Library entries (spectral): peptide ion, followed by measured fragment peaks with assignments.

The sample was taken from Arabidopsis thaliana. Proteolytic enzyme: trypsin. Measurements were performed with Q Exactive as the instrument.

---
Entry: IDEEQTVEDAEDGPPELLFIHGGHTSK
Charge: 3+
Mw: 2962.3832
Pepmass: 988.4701
mz_array: [175.119,183.112,199.180,201.122,212.102,217.083,227.175,229.120,234.134,240.097,241.081,245.076,258.106,259.092,316.114,322.186,324.154,330.165,335.193,340.153,341.145,342.202,358.160,369.139,374.118,387.151,441.200,443.251,452.177,459.207,470.189,472.251,484.169,487.202,492.258,502.178,504.229,529.274,548.797,556.225,569.251,586.292,590.288,597.250,603.225,615.260,677.320,684.281,698.299,702.297,716.309,718.385,723.351,760.297,766.915,779.359,786.428,795.425,811.963,815.374,817.947,824.383,836.433,844.417,852.935,874.721,884.380,888.376,895.419,917.468,952.975,1001.474,1010.487,1057.500,1059.456,1066.000,1075.011,1083.500,1096.583,1124.545,1148.531,1158.049,1166.059,1175.069,1221.592,1230.593,1239.097,1252.032,1260.539,1303.613,1311.073,1331.617,1368.585,1425.638,1430.606,1435.753,1532.825,1561.659,1589.844,1704.866]
intensity_array: [3,3,11,6,2,6,6,16,2,3,4,8,5,4,3,2,3,3,3,2,3,6,11,4,10,5,3,4,2,2,4,3,3,13,4,6,3,4,4,2,5,16,2,2,3,8,3,5,11,3,9,7,24,3,29,3,2,44,3,6,7,4,10,2,22,2,2,3,3,9,30,4,40,4,3,30,100,7,13,61,2,3,16,65,5,27,20,4,59,18,11,3,40,20,7,15,12,6,18,6]
ann: [null,null,"int(LL-CO)","a2",null,"int(DE-CO)","int(LL)","b2",null,"int(EQ-H2O)","int(EE-H2O)","int(DE)","int(EQ)","int(EE)","int(EDA)",null,"int(PPE)","a3","y3","b3-H2O",null,null,"b3","int(EEQ-H2O)","int(DEE)","int(EEQ)",null,null,null,"a4",null,"y4",null,"b4","y9 2+","int(DEEQ)",null,"y5","y10 2+",null,null,"y6",null,"b5-H2O",null,"b5",null,null,"b6-H2O",null,"b6","y13 2+","y7",null,"y14 2+",null,"y15-H2O 2+","y15 2+",null,"b7",null,null,"y8","y16-NH3 2+","y16 2+",null,null,null,null,"y17 2+","y18 2+","y19-H2O 2+","y19 2+",null,"b9","y20-H2O 2+","y20 2+",null,"y10","y21 2+",null,null,"y22-H2O 2+","y22 2+",null,"y23-NH3 2+","y23 2+",null,null,"y24 2+",null,null,null,"y26 2+",null,"y13","y14",null,"y15","y16"]
Assignment confidence: high, 99%